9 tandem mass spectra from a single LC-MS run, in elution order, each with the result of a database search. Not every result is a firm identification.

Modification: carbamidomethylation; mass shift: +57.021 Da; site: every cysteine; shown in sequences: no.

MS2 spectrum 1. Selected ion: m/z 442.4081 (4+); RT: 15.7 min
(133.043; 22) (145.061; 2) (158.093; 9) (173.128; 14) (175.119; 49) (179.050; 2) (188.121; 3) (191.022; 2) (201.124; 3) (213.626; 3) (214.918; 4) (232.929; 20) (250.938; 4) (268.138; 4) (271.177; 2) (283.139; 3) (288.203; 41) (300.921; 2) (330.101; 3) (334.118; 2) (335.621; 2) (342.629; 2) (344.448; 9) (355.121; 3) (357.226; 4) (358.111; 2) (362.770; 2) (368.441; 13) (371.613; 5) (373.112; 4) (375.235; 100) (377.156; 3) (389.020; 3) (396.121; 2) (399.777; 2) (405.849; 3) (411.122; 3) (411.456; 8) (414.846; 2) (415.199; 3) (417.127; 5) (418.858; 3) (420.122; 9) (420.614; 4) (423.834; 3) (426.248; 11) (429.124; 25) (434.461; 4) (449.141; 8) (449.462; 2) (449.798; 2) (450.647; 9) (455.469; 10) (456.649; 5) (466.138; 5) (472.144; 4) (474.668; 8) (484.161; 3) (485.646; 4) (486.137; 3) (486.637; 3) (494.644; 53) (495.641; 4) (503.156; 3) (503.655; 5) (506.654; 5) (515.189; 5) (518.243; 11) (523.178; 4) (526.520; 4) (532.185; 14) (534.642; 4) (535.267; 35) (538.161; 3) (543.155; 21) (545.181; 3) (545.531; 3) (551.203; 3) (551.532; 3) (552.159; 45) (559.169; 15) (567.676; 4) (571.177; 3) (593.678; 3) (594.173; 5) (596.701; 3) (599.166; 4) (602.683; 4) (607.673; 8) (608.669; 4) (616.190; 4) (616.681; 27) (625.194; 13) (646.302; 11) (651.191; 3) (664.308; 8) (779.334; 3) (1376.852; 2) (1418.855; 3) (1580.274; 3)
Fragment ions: Imm-C(cam) = 133.04, a2 = 145.06, y1-NH3 = 158.09, int(SI-CO) = 173.13, y1 = 175.12, y3++ = 188.12, int(SI) = 201.12, y4++ = 268.14, y2-NH3 = 271.18, b3-H2O = 283.14, y2 = 288.20, y3-H2O = 357.23, y3 = 375.24, b4 = 415.20, b7-H2O++ = 420.12, b7-NH3++ = 420.61, b7++ = 429.12, b8-H2O++ = 485.65, b8-NH3++ = 486.14, b8-NH3++ isotope = 486.64, b8++ = 494.64, y4-NH3 = 518.24, y8-H2O++ = 523.18, y8++ = 532.19, y4 = 535.27, b9-H2O++ = 543.16, y13+++ = 551.20, y13+++ isotope = 551.53, b9++ = 552.16, y9++ = 596.70, b10-H2O++ = 607.67, b10++ = 616.68, y5-H2O = 646.30, y5 = 664.31, y6 = 779.33
Best candidate: DGKNCEDMDECSIR with a calcium ion in place of two protons (+37.947 Da); the site is not settled - highly likely, 90%
Protein match: Fibrillin-1 (FBN1, P35555); Position in protein: 566-579

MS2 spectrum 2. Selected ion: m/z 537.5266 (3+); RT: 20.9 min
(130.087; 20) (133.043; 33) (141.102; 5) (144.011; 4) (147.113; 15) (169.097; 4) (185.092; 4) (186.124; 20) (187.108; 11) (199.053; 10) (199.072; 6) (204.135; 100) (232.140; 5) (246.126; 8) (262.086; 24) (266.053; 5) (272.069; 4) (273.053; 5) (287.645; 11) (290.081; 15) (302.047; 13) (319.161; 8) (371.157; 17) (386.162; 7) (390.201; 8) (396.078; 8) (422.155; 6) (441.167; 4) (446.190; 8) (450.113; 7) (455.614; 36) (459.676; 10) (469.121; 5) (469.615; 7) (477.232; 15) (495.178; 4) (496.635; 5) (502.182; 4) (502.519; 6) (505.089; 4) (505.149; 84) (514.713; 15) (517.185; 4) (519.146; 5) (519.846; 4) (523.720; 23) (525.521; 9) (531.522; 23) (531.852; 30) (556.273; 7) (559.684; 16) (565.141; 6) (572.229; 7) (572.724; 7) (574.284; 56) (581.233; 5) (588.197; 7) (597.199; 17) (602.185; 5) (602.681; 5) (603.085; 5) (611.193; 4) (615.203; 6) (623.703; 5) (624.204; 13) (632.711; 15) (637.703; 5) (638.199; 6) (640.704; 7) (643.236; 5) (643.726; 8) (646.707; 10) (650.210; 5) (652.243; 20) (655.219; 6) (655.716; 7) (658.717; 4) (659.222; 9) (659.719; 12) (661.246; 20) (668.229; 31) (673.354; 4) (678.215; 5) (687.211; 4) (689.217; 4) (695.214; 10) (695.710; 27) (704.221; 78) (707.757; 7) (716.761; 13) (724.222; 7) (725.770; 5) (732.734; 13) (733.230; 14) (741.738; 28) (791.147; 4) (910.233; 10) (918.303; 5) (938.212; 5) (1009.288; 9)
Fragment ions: y1-NH3 = 130.09, a1 = 133.04, y1 = 147.11, y2-H2O = 186.12, y2-NH3 = 187.11, y2 = 204.14, a2 = 262.09, b2-H2O = 272.07, y6++ = 287.65, b2 = 290.08, y3 = 319.16, int(PSAD) = 371.16, y4 = 390.20, y12+++ = 441.17, b3 = 450.11, y5 = 477.23, parent-H2O+++ = 531.52, parent-NH3+++ = 531.85, y6-H2O = 556.27, y11-H2O++ = 572.23, y11-NH3++ = 572.72, y6 = 574.28, y11++ = 581.23, b4 = 603.09, y12-H2O++ = 652.24, y12++ = 661.25, y7 = 673.35, y13-H2O++ = 716.76, y13++ = 725.77, b6 = 791.15, b7 = 938.21
Best candidate: CECDMGFVPSADGK with a calcium ion in place of two protons (+37.947 Da); the site is not settled - highly likely, 90%
Protein match: Fibrillin-1 (FBN1, P35555); Position in protein: 1429-1442

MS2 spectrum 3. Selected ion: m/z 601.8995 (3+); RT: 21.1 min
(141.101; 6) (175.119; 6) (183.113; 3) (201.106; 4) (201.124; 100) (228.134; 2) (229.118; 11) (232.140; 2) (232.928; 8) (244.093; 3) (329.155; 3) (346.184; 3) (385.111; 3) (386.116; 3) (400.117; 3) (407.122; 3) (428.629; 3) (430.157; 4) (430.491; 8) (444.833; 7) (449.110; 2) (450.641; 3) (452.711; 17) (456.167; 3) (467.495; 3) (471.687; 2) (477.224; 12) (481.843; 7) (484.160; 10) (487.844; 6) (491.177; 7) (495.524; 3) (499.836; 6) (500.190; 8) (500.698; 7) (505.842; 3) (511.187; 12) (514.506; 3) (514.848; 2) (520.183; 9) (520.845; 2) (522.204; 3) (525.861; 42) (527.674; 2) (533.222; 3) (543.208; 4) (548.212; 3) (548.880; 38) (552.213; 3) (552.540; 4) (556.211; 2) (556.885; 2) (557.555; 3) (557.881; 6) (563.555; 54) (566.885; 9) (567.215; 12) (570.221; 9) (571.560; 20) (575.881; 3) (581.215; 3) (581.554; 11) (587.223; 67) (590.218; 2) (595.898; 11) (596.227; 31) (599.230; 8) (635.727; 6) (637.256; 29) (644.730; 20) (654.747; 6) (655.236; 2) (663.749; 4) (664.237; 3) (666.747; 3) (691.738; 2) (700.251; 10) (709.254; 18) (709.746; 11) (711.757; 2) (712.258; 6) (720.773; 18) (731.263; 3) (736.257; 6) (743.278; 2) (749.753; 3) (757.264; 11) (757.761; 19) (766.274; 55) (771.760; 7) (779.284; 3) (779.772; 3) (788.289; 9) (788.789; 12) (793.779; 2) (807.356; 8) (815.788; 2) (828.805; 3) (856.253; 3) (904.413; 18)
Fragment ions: y1 = 175.12, a2 = 201.12, b2 = 229.12, y2 = 232.14, y3-NH3 = 329.16, y3 = 346.18, y8++ = 452.71, y4 = 477.22, y12+++ = 487.84, y13+++ = 525.86, y14+++ = 563.56, parent-H2O+++ = 595.90, parent-NH3+++ = 596.23, y5 = 637.26, y11++ = 666.75, y12++ = 731.26, y13-H2O++ = 779.28, y13-NH3++ = 779.77, y13++ = 788.29, y13++ isotope = 788.79, y7 = 807.36, y8 = 904.41
Best candidate: DINECETPGICMNGR with a calcium ion in place of two protons (+37.947 Da); the site is not settled - highly likely, 90%
Protein match: Fibrillin-1 (FBN1, P35555); Position in protein: 613-627

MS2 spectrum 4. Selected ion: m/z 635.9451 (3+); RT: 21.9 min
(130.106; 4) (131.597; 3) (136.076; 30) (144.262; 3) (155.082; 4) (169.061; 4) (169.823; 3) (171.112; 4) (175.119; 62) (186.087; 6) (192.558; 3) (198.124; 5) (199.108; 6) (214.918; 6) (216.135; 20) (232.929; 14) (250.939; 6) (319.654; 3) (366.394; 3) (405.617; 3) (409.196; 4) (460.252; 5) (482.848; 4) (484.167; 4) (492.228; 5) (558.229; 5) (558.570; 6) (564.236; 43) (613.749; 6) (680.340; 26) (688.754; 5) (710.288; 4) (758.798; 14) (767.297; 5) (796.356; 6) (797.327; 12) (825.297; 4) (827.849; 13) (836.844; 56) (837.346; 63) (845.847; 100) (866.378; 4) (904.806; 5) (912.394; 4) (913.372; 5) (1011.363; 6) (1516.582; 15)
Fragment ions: Imm-Y = 136.08, int(PG) = 155.08, int(AV) = 171.11, y1 = 175.12, b2-H2O = 198.12, b2-NH3 = 199.11, b2 = 216.14, y4 = 460.25, y16+++ = 564.24, b12++ = 613.75, y6 = 680.34, y15++ = 797.33, y16-H2O++ = 836.84, y16-H2O++ isotope = 837.35, y16++ = 845.85
Best candidate: SKPGAAMVEMADGYAVDR with a calcium ion in place of two protons (+37.947 Da) (unlocalised) - about even, 40% or something unlisted - about even, 60%

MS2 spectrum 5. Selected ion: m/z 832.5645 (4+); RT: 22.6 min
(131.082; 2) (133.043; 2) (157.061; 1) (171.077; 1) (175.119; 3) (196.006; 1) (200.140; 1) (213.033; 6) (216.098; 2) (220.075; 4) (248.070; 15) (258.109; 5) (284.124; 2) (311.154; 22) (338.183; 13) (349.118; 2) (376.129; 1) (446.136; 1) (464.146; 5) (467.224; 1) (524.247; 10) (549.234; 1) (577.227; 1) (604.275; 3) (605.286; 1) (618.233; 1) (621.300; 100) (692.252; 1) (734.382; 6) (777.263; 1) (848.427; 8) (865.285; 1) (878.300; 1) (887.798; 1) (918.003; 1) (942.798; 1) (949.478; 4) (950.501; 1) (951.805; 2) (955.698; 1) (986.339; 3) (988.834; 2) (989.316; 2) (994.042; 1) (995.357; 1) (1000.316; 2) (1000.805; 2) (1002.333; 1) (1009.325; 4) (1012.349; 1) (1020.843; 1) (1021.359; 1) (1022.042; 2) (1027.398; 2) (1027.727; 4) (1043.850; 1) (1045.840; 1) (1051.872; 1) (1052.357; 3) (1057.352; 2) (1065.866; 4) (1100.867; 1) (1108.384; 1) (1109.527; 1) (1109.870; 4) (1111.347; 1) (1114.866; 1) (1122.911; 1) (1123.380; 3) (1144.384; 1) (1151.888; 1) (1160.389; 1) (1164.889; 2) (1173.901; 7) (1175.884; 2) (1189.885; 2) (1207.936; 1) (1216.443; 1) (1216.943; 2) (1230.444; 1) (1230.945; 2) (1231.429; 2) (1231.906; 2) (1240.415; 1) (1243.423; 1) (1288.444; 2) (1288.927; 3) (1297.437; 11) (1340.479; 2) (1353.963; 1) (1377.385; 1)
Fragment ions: Imm-C(cam) = 133.04, y1 = 175.12, int(TN) = 216.10, a2 = 220.08, b2 = 248.07, int(PGE) = 284.12, y5++ = 311.15, y2 = 338.18, b3 = 349.12, int(CTN) = 376.13, b4-H2O = 446.14, b4 = 464.15, y3 = 467.22, y4 = 524.25, a5 = 549.23, b5 = 577.23, y5-NH3 = 604.28, y5 = 621.30, b6 = 692.25, y6 = 734.38, y7 = 848.43, y8 = 949.48, b11 = 1377.39
Best candidate: SCTDIDECEDNPNICDGGQCTNIPGEYR and a calcium ion in place of two protons (+37.947 Da), position not fixed by the fragments - highly likely, 90%
Protein match: Fibrillin-1 (FBN1, P35555); Position in protein: 1235-1262

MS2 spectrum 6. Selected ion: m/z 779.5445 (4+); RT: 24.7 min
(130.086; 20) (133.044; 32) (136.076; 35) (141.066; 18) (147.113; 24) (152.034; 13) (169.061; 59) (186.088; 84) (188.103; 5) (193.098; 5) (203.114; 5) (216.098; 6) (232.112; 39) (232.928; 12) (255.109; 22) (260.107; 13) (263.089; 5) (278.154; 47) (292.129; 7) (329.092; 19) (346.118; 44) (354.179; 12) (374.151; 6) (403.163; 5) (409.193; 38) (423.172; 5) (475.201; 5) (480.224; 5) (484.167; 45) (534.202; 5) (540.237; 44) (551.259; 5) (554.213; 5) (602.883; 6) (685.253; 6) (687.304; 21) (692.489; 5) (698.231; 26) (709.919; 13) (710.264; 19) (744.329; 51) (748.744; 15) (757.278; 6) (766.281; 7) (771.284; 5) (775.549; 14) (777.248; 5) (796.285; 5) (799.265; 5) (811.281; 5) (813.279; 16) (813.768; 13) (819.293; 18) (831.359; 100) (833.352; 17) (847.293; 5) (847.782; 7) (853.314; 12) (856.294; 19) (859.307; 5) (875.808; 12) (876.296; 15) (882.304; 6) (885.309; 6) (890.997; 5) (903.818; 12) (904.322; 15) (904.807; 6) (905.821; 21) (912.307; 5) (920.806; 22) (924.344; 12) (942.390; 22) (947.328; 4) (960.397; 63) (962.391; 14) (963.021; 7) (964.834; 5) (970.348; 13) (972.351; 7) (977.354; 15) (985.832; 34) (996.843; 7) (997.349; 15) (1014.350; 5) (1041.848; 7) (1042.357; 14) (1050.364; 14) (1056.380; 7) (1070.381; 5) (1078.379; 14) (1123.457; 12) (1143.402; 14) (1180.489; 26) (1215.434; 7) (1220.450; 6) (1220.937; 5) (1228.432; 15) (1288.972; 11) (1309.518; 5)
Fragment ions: y1-NH3 = 130.09, Imm-C(cam) = 133.04, Imm-Y = 136.08, y1 = 147.11, b2-NH3 = 169.06, b2 = 186.09, int(NT-CO) = 188.10, int(NT) = 216.10, int(CV-CO) = 232.11, int(CV) = 260.11, int(MM) = 263.09, y2 = 278.15, int(SGF) = 292.13, b3-NH3 = 329.09, b3 = 346.12, int(CVN) = 374.15, y3 = 409.19, int(SGFM) = 423.17, int(CVNT) = 475.20, y4 = 540.24, y5 = 687.30, y6 = 744.33, b13-H2O++ = 757.28, b13++ = 766.28, y20+++ = 819.29, y7 = 831.36, y22+++ = 891.00, b15++ = 903.82, b15++ isotope = 904.32, y8-H2O = 942.39, y8 = 960.40, y24+++ = 977.35, b17++ = 996.84, b17++ isotope = 997.35, b18++ = 1078.38, y9 = 1123.46, y10 = 1180.49, y20++ = 1228.43, y11 = 1309.52
Best candidate: GQCVNTPGDFECKCDEGYESGFMMMK with a potassium ion in place of a proton (+37.956 Da) (unlocalised) - highly likely, 90%
Protein match: Fibrillin-1 (FBN1, P35555); Position in protein: 1084-1109

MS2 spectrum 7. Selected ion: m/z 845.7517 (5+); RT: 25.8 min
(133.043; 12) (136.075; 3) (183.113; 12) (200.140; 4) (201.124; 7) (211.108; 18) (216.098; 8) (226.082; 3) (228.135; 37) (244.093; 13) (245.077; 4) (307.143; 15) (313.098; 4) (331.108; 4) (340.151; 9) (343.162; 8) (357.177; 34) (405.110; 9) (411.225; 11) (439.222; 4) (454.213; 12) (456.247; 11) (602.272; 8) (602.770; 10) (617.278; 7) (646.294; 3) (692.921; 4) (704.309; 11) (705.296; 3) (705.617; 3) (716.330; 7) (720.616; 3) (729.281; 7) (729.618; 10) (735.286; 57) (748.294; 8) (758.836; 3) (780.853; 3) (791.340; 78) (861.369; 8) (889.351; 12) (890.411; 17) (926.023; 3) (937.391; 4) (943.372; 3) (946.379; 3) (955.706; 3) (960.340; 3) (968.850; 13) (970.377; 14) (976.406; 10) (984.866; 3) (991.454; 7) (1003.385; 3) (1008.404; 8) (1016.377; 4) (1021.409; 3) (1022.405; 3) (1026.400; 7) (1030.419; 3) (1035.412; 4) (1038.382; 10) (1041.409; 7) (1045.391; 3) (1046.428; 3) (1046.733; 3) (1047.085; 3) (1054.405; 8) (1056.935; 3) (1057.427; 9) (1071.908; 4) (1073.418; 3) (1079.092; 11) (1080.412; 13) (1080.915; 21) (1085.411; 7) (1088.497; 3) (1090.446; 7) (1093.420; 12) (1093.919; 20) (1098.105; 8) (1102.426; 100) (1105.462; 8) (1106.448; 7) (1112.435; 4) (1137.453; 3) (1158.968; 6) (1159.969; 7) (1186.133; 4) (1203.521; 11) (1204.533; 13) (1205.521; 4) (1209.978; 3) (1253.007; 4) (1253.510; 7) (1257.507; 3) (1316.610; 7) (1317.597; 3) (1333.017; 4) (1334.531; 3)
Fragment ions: Imm-C(cam) = 133.04, Imm-Y = 136.08, int(TV-H2O) = 183.11, a2 = 200.14, int(TV) = 201.12, b2-NH3 = 211.11, int(SQ) = 216.10, int(NE-H2O) = 226.08, b2 = 228.14, int(NE) = 244.09, int(ED) = 245.08, y2 = 307.14, b3-NH3 = 340.15, int(NEV) = 343.16, b3 = 357.18, int(CED) = 405.11, b4-NH3 = 439.22, y3 = 454.21, b4 = 456.25, b10++ = 602.27, b10++ isotope = 602.77, y4 = 617.28, y5 = 704.31, b12++ = 716.33, b13++ = 780.85, y6 = 791.34, y7 = 890.41, b16-NH3++ = 946.38, y16-NH3++ = 960.34, y16++ = 968.85, y8 = 991.45, y17-H2O++ = 1016.38, y18-NH3++ = 1045.39, parent++++ = 1056.94, b9 = 1088.50, y19-H2O++ = 1093.42, y19-NH3++ = 1093.92, y19++ = 1102.43, y20++ = 1158.97, b10 = 1203.52, b10 isotope = 1204.53, y22++ = 1253.01, y22++ isotope = 1253.51, b11 = 1316.61, y23++ = 1333.02
Best candidate: LNEVSQKCEDIDECSTIPGICEGGECTNTVSSYFCK with a potassium ion in place of a proton (+37.956 Da); the site is not settled - highly likely, 90%
Protein match: Fibrillin-1 (FBN1, P35555); Position in protein: 279-314

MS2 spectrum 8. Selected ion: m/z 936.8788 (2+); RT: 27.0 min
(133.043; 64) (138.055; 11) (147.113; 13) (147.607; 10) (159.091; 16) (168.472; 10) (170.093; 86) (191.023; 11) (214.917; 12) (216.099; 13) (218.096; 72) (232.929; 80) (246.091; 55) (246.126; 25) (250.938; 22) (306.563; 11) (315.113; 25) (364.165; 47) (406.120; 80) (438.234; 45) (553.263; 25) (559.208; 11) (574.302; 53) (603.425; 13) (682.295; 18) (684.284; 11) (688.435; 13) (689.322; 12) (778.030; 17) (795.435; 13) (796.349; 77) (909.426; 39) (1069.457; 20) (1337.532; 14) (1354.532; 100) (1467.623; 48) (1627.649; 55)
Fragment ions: Imm-C(cam) = 133.04, y1 = 147.11, a2 = 218.10, b2 = 246.09, b3 = 406.12, y4 = 438.23, y5 = 553.26, y6 = 682.30, y7 = 796.35, y8 = 909.43, y9 = 1069.46, y12-NH3 = 1337.53, y12 = 1354.53, y13 = 1467.62, y14 = 1627.65
Best candidate: NMCLN[-17.0265]GMCINEDGSFK - more likely than not, 70% or something unlisted - less likely, 30%

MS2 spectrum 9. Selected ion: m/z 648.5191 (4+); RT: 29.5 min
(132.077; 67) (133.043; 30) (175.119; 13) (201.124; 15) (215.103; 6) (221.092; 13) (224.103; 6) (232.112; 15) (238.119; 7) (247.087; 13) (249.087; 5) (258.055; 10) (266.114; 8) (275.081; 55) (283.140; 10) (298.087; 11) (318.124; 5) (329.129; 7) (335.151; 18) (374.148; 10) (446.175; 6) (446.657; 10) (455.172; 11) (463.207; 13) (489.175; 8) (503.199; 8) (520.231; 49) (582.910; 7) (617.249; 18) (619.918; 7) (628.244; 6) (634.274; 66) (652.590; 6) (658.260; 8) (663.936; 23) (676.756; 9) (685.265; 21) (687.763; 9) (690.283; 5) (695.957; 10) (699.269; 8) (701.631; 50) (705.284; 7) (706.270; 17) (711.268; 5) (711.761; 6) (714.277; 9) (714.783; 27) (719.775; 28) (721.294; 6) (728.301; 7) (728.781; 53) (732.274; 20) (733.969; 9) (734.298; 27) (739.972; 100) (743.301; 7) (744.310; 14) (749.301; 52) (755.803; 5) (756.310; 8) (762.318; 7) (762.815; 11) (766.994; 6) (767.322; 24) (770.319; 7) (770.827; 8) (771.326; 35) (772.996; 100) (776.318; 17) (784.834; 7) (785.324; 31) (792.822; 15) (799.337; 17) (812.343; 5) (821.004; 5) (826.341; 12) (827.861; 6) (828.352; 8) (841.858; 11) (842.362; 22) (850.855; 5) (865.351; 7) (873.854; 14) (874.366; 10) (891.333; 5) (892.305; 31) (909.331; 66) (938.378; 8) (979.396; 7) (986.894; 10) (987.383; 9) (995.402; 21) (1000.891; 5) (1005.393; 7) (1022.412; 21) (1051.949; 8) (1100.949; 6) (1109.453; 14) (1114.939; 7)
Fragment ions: -
Best candidate: not identified

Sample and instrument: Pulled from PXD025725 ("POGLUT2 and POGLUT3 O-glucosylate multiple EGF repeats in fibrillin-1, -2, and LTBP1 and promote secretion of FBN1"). The sample derives from Homo sapiens. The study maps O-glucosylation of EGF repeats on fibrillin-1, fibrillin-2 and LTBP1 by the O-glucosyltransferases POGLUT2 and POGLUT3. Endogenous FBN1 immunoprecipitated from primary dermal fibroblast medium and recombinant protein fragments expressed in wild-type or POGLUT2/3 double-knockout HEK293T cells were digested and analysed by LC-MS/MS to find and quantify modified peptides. The sample: strain: HEK293T; material: recombinant protein purified from conditioned medium; genotype: POGLUT2 and POGLUT3 double knockout; protein: FBN1 N-terminal fragment. Proteins were proteolysed with trypsin. Acquired on Q Exactive with HCD.